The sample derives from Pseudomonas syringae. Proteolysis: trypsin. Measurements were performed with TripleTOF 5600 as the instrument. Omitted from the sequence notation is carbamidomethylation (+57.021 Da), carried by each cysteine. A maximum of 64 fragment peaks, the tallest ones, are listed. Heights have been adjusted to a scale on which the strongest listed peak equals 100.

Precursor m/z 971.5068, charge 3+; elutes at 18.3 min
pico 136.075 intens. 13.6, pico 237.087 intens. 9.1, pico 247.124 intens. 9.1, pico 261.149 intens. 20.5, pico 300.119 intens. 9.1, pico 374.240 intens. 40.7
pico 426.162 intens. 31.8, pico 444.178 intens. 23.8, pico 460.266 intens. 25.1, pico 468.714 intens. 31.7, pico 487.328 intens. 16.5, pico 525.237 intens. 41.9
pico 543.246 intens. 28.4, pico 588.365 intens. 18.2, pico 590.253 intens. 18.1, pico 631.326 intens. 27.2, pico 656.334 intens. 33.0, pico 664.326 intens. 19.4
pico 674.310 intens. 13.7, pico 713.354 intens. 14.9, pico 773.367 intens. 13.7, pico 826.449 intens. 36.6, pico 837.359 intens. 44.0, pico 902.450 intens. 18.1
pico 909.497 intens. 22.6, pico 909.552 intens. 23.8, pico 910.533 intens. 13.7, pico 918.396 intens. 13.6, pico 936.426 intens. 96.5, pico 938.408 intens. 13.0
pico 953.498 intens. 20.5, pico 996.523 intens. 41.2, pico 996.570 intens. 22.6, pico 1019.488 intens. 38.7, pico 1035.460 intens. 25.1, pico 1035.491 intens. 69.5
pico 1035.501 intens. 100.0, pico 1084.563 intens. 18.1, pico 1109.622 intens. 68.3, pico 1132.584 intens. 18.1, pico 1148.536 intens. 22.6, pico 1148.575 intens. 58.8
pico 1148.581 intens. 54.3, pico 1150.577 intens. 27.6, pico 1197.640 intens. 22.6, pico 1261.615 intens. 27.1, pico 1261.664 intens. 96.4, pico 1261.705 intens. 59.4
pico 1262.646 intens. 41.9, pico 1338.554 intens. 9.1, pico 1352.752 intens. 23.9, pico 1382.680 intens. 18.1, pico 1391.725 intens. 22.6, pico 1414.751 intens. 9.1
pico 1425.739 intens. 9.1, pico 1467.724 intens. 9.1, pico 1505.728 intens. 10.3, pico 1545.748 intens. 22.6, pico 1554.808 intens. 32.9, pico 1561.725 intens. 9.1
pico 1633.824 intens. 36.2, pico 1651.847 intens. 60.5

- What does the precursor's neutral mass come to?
  A neutral mass of 2911.499 Da follows from (m/z − 1.00728) × 3.

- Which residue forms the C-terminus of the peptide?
  Lysine, i.e. K.

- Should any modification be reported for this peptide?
  Yes; oxidation on M1.

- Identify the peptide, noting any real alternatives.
  M[+15.9949]AKPDDYVVLIPSDGSVISGYTTIINK
How sure: near certain, 98%

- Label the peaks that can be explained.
  374.240 y3+
487.328 y4+
588.365 y5+
909.497 y8+
996.523 y9+
1109.622 y10+
1352.752 y13+
1554.808 y15+
1651.847 y16+
837.359 b7+
936.426 b8+
468.714 b8++
1035.491 b9+
1148.575 b10+
1261.664 b11+
631.326 b11++
902.450 b17++
1633.824 y16-H2O+
918.396 b8-H2O+
1261.615 b24-NH3++
300.119 internal PSD
444.178 internal PSDGS
543.246 internal PSDGSV
590.253 internal PDDYV
136.075 immonium Y

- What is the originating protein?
  Extracellular solute-binding protein (YA0595_01920, A0AAW4DU91), residues 244 to 270 (not unique: other genes encoding it, 1).